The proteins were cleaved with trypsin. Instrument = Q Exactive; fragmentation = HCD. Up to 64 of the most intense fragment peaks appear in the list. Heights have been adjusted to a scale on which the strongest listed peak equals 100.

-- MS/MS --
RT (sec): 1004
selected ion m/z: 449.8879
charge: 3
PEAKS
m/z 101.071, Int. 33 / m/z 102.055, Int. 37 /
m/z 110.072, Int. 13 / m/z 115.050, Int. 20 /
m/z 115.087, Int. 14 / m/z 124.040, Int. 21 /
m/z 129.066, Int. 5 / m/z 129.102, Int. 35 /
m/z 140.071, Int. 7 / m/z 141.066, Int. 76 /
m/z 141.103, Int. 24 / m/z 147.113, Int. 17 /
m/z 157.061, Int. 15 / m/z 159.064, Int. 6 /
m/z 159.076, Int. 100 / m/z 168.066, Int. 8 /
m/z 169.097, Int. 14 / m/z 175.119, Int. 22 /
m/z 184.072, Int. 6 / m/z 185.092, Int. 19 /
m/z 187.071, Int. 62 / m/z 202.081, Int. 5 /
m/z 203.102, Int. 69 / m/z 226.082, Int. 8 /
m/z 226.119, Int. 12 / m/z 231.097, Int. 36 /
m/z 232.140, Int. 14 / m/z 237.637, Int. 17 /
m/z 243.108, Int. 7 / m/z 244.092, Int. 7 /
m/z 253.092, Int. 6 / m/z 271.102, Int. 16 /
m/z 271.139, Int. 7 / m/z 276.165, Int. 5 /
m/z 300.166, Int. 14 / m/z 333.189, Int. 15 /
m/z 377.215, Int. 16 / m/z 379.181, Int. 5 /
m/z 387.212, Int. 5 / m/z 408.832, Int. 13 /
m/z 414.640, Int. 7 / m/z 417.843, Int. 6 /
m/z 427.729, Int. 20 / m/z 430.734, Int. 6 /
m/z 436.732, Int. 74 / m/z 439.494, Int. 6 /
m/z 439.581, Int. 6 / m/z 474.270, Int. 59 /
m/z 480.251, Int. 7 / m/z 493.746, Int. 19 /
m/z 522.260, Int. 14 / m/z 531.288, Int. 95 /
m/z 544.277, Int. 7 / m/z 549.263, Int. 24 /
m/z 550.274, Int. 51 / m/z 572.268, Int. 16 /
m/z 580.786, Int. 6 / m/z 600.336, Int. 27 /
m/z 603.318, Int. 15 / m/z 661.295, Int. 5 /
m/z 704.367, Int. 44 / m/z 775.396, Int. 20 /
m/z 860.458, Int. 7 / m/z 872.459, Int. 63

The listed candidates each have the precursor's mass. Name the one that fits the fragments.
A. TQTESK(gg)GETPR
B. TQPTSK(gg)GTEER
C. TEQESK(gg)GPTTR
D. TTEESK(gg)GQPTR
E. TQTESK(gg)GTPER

C fits best. For the b and y ions, the match counts are 1 for A, 1 for B, 9 for C, 3 for D and 1 for E.

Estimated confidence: 99%
Matched peaks:
101.071  imm Q
102.055  imm E
175.119  y1
203.102  a2
231.097  b2
237.637  y4²⁺
276.165  y2
377.215  y3
430.734  y7²⁺
474.270  y4
531.288  y5
550.274  y9-H2O²⁺
860.458  y7